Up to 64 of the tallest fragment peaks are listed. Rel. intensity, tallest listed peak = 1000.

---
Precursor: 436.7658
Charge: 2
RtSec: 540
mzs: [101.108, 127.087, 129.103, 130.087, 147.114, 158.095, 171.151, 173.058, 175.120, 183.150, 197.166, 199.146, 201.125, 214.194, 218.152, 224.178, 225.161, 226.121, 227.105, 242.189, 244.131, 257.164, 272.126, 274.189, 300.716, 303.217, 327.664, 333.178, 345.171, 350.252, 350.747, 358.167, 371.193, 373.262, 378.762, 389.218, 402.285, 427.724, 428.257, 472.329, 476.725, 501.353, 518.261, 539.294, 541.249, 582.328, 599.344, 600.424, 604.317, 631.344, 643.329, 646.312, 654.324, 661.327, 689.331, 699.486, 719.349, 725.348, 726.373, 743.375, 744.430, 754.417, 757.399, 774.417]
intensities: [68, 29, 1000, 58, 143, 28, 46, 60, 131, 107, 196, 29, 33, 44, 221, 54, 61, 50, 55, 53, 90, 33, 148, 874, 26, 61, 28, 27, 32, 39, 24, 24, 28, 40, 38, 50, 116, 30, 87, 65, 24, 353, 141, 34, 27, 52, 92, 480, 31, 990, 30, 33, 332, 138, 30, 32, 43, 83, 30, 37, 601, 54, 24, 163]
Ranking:
1. KILEDVR (confidence 0.65)
2. KIIEDVR (confidence 0.30)
The I/L forms fit the peaks equally well.
Measured neutral mass: 871.517 Da
Labelled peaks (best match):
101.11: a1
158.10: y1-NH3
175.12: y1
214.19: a2
224.18: b2-H2O
225.16: b2-NH3
242.19: b2
257.16: y2-NH3
274.19: y2
389.22: y3
428.26: parent-NH3(2+)
518.26: y4
599.34: b5
631.34: y5
744.43: y6

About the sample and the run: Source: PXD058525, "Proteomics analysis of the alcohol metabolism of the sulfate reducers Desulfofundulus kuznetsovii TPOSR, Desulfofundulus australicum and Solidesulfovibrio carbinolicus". Recorded for this sample: material: cells; genotype: wild type; treatment: electron donor: ethanol; dose: 20 mM; medium: sulfate basal medium with cobalt and vitamin B12; time: mid-exponential phase. Protein cleavage by trypsin. Instrument: Orbitrap Exploris 480 (fragmentation by HCD).